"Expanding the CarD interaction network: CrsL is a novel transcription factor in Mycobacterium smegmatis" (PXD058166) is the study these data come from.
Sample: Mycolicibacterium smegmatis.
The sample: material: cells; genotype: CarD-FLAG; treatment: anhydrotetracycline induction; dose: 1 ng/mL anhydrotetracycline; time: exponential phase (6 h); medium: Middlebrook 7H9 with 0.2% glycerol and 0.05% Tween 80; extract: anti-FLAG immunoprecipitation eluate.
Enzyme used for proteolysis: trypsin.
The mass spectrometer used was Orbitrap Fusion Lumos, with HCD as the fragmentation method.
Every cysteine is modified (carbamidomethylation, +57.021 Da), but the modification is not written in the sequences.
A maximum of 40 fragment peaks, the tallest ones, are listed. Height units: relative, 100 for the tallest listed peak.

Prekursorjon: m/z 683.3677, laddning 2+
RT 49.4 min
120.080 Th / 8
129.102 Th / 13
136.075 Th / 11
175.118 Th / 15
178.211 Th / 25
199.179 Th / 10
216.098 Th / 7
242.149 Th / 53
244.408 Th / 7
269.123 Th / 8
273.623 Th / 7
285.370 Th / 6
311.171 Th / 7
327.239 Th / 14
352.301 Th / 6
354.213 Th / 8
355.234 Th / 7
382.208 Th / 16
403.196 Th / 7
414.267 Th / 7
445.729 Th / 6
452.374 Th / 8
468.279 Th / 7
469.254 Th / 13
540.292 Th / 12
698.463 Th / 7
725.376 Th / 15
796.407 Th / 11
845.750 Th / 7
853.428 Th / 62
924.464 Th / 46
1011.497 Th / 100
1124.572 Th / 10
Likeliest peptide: AGLISAGANAAFFR
Posterior probability: 99%
PTMs: none | Formula: C62H96N18O17 | Monoisotopic mass: 1364.7201 Da | Share of listed intensity explained: 68% | Bond coverage: 9 of 13 | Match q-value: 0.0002 | Protein match: Phosphatidylserine decarboxylase proenzyme (psd, A0QQS6) | Location: 52-65 | Organism: Mycolicibacterium smegmatis | Observed mass: 1364.721 Da | Order not shown by the fragments: A1-L3, N9-A10
Assignments:
120.080 → imm(F)
175.118 → y1
216.098 → internal SAG
242.149 → b3
327.239 → a4
355.234 → b4
469.254 → y3
540.292 → y4
725.376 → y6
796.407 → y7
853.428 → y8
924.464 → y9
1011.497 → y10
1124.572 → y11